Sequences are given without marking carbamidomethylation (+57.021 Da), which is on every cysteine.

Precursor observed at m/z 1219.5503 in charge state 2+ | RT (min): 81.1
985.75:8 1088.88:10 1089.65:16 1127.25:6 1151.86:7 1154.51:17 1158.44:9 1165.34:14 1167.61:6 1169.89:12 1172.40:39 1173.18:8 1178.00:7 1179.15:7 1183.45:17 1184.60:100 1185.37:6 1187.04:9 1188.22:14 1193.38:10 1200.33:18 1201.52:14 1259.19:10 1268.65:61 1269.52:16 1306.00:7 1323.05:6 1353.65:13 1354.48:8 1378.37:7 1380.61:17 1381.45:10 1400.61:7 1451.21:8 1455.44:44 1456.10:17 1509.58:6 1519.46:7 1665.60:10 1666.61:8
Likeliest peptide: AGAEGSSNVFSM(ox)FDQTQIQEFK selected as M+1, 0.30
Identified fragments:
b12: 1154.51
y21 2+: 1183.45

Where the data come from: The digest was prepared with trypsin. Method used for fragmentation: CID. Fragments were measured at unit resolution, so match them within 0.5 m/z.